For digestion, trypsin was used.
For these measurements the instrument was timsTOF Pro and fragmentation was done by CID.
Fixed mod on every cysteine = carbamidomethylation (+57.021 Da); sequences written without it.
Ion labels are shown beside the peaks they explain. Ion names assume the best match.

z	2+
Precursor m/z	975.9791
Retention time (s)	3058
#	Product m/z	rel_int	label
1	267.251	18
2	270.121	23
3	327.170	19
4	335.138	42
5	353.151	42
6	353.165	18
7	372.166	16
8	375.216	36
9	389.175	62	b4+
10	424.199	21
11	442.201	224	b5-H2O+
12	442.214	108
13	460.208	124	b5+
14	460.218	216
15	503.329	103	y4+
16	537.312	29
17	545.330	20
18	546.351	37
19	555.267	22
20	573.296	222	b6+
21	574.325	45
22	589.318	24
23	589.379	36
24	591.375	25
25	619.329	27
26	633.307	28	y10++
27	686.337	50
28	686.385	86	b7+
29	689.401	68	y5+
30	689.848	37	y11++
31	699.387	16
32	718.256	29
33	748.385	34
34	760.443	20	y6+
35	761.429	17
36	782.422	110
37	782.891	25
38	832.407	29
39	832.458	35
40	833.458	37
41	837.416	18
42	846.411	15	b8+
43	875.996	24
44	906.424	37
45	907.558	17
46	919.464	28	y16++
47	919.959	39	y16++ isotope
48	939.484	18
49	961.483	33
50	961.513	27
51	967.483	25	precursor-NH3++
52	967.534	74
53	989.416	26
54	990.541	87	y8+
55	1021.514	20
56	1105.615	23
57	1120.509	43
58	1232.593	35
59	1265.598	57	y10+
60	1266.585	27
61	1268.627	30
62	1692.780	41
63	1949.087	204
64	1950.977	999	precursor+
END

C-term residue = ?
Lysine, i.e. K.

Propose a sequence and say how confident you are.
[Acetyl]-ASSTALICDTEAWKDLK (0.99)